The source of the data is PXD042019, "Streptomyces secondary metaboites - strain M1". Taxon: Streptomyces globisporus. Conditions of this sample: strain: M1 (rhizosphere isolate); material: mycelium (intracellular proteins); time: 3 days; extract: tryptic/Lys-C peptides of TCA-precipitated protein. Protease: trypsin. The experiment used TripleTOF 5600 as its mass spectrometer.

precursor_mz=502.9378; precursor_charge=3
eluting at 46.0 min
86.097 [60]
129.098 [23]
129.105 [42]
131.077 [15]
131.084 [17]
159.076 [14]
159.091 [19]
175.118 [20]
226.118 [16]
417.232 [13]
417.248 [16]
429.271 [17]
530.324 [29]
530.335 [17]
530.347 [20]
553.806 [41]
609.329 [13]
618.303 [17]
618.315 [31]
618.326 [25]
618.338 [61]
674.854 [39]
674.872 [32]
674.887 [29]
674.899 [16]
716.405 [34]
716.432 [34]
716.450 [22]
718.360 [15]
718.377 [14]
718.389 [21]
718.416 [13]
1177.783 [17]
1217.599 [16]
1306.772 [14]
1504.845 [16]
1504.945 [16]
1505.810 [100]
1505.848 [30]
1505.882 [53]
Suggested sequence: ASIEFDKWLIER (confident, 99%)
Mods: none
Molecular formula: C70H107N17O20
Theoretical neutral mass: 1505.7878 Da
Mass error: +2.5 ppm
Intensity explained: 30%
Bonds covered: 8 of 11
Observed mass: 1505.792 Da
Residues the ladder does not order: F5-K7, I10-E11
Peak labels:
immonium L/I: 86.097
a2: 131.084
b2: 159.076
immonium W: 159.091
y1: 175.118
y3: 417.248
y4: 530.335
y8²⁺: 553.806
y9-H2O²⁺: 609.329
y9²⁺: 618.326
y10²⁺: 674.872
y5: 716.405
y11²⁺: 718.377